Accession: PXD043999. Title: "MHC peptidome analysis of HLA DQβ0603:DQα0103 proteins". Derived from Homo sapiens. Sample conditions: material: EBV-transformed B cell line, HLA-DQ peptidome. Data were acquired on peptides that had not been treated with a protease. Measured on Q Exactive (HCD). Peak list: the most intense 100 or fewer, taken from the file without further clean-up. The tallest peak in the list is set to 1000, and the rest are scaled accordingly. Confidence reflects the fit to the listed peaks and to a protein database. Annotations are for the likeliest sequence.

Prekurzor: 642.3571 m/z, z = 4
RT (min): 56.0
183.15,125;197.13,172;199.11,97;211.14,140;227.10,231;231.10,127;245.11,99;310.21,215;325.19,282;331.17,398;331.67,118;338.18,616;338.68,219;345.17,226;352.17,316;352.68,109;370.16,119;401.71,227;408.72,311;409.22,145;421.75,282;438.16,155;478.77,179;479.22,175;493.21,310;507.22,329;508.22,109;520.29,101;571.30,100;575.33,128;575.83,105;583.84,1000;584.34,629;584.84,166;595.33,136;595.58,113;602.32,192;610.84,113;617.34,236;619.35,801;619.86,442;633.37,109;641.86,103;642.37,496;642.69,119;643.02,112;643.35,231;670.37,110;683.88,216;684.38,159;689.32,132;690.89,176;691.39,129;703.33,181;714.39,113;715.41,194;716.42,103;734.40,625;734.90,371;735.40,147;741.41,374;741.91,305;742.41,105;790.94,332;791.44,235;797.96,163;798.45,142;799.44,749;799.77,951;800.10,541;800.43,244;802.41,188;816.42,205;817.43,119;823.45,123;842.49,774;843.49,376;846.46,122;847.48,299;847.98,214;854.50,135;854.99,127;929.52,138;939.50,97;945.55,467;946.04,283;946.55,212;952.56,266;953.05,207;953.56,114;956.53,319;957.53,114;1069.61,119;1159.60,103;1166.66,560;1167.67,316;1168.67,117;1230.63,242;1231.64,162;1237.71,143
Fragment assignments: y5 at 617.34; y7 at 842.49; y7²⁺ at 421.75; y8 at 956.53; y8²⁺ at 478.77; y9 at 1069.61; y10 at 1166.66; y10²⁺ at 583.84; y11 at 1237.71; y11²⁺ at 619.35; y12²⁺ at 683.88; y13²⁺ at 734.40; y14²⁺ at 790.94; y15²⁺ at 847.48; y17²⁺ at 952.56; y21³⁺ at 799.44; y8-NH3 at 939.50; y10-NH3²⁺ at 575.33; y11-NH3²⁺ at 610.84; int(PI-CO) at 183.15; int(PE-CO) at 199.11; int(PI) at 211.14; int(PE) at 227.10; int(TE) at 231.10; int(PLN) at 325.19; int(PEEH) at 493.21; y10-NH3²⁺+i at 575.83; y10²⁺+i at 584.34; y10²⁺+2i at 584.84; y11²⁺+i at 619.86; y12²⁺+i at 684.38; y13²⁺+i at 734.90; y13²⁺+2i at 735.40; y14²⁺+i at 791.44; y21³⁺+i at 799.77; y21³⁺+2i at 800.10; y21³⁺+3i at 800.43; y7+i at 843.49; y15²⁺+i at 847.98; y17²⁺+i at 953.05; y17²⁺+2i at 953.56; y8+i at 957.53; y10+i at 1167.67; y10+2i at 1168.67
Match: VAPEEHPILLTEAPLNPKANREK
Confidence: very strong, 99%
Mods: none; Theoretical neutral mass: 2565.3915 Da; Mass error: +3.0 ppm; Backbone bonds with an ion: 12 of 22; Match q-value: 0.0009; Precursor neutral mass: 2565.399 Da; Order not fixed by the main ion series: V1-A2, P3-H6, P7-I8, P17-K18, A19-K23